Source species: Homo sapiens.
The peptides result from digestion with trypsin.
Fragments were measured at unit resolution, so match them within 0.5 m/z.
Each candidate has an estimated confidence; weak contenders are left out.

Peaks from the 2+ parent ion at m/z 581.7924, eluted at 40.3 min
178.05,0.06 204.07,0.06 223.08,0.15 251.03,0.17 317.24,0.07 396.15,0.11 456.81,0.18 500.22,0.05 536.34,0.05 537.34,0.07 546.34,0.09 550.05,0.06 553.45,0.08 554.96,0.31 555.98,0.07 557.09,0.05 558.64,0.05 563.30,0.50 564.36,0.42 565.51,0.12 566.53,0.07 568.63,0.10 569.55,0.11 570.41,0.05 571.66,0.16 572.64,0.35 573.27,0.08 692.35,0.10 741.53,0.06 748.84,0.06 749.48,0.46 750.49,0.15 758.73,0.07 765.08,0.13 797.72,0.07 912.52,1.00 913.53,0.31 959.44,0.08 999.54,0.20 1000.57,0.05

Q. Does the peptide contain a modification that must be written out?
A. No modification to report.

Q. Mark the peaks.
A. 204.07: y2 +GK, 317.24: y3 +L, 692.35: y6 +DFL, 749.48: y7 +G, 912.52: y8 +Y, 456.81: y8++, 999.54: y9 +S, 500.22: y9++, 251.03: b2 +YS, 959.44: b8, 396.15: b3-H2O, 223.08: a2, 572.64: precursor-H2O++, 750.49: y7 M+1, 913.53: y8 M+1, 1000.57: y9 M+1

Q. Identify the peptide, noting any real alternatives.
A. YSYGDFLLGK
Chance of being right: 99%
Runners-up: none close

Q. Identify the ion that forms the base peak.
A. The ion y8 accounts for m/z 912.52: the last 8 residues (YGDFLLGK), charge 1+.

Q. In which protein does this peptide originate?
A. 28S rRNA (cytosine(4447)-C(5))-methyltransferase (NOP2, P46087), residues 278 to 287.

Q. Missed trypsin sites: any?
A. No, none.